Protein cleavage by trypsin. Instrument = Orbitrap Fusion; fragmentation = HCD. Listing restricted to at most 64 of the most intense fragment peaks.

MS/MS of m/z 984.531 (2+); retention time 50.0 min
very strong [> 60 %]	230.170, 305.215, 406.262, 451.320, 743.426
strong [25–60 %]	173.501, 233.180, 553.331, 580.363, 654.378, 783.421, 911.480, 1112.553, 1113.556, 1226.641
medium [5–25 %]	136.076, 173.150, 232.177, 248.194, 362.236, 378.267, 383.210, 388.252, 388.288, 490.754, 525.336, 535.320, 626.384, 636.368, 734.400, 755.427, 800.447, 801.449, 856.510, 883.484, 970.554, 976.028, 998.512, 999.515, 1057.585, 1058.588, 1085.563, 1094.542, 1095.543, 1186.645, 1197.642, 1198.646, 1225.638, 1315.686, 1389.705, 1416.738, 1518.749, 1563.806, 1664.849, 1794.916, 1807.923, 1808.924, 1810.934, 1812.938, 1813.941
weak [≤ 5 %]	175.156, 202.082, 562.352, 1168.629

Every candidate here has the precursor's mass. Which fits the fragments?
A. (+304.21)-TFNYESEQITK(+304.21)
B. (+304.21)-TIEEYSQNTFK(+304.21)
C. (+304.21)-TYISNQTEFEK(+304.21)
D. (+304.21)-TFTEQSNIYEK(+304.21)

D, sequence (+304.21)-TFTEQSNIYEK(+304.21).

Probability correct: 99%
What each peak is:
- 451.320: y1
- 580.363: y2
- 743.426: y3
- 856.510: y4
- 970.554: y5
- 1057.585: y6
- 406.262: b1
- 553.331: b2
- 654.378: b3
- 783.421: b4
- 911.480: b5
- 998.512: b6
- 1112.553: b7
- 1225.638: b8
- 562.352: y2-H2O
- 535.320: b2-H2O
- 636.368: b3-H2O
- 1094.542: b7-H2O
- 378.267: a1
- 525.336: a2
- 626.384: a3
- 755.427: a4
- 883.484: a5
- 1197.642: a8
- 976.028: parent-NH3²⁺
- 202.082: internal SN
- 136.076: Imm-Y
- 305.215: whole tag
- 1058.588: y6+i
- 1095.543: b7-H2O+i
- 1113.556: b7+i